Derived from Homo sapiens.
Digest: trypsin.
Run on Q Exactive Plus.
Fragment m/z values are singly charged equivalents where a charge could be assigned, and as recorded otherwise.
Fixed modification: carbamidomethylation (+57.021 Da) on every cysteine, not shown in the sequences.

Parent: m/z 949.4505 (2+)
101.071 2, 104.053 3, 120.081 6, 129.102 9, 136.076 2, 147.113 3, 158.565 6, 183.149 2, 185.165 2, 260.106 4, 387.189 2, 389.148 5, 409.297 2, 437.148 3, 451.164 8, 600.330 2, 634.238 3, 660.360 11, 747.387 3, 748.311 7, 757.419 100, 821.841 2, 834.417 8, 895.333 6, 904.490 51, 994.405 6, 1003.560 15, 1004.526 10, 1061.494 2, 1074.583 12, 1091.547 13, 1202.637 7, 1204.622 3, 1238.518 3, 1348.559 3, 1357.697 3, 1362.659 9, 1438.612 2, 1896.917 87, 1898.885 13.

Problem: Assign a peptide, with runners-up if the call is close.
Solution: VCEFCQAVFPPSITSR (0.99)

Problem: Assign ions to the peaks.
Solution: imm Q = 101.071, imm F = 120.081, b2 = 260.106, b3 = 389.148, int. CEF = 437.148, y6 = 660.360, y7 = 757.419, b7 = 895.333, y8 = 904.490, b8 = 994.405, y9 = 1003.560, y10 = 1074.583, y11 = 1202.637, b10 = 1238.518, y12 = 1362.659

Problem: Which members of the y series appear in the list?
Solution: y6, y7, y8, y9, y10, y11 and y12.

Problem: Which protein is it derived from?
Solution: TRAF family member-associated NF-kappa-B activator (TANK, Q92844), residues 395 to 410.

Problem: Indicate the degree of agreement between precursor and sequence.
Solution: Calculation gives m/z 949.4504, hence an error of +0.1 ppm.